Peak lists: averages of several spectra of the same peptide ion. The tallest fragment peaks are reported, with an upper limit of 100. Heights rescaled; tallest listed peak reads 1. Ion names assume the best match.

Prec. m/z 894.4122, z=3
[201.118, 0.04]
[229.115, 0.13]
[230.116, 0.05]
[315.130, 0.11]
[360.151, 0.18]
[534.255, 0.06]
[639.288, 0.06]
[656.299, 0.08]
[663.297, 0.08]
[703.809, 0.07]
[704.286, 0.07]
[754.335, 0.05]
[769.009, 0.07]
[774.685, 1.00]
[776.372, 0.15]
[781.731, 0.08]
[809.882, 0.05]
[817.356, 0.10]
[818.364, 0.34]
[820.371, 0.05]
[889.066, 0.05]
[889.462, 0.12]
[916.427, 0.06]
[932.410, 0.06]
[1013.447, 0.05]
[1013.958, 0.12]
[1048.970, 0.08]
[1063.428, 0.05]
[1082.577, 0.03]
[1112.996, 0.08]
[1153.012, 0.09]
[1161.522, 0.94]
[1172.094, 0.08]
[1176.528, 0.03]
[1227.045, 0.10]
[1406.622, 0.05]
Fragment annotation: 534.255 -> y(4)+ | 663.297 -> y(5)+ | 776.372 -> y(6)+ | 889.462 -> y(7)+ | 639.288 -> y(10)++ | 1406.622 -> y(11)+ | 703.809 -> y(11)++ | 809.882 -> y(13)++ | 1013.447 -> y(16)++ | 1048.970 -> y(17)++ | 1112.996 -> y(18)++ | 1161.522 -> y(19)++ | 774.685 -> y(19)+++ | 1227.045 -> y(20)++ | 818.364 -> y(20)+++ | 229.115 -> b(2)+ | 360.151 -> b(3)+ | 656.299 -> b(6)+ | 1063.428 -> b(9)+ | 1176.528 -> b(10)+ | 1153.012 -> y(19)-NH3++ | 201.118 -> a(2)+ | 704.286 -> internal PQAYDE | 1013.958 -> y(16)++ M+1
Top hit: N[+0.9840]LMPQAYDELVENC[+57.0215]NILESHYK 99%
Modifications: deamidation on N1 and carbamidomethylation on C14; Calculated monoisotopic mass: 2680.2149 Da; Protein match: Pyruvate, phosphate dikinase 1, chloroplastic (PPDK1, P11155); Order taken from the database: N1-L2, Y7-E9, N13-N15, S19-K22

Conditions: Sample origin: Zea mays. The method of fragmentation was CID.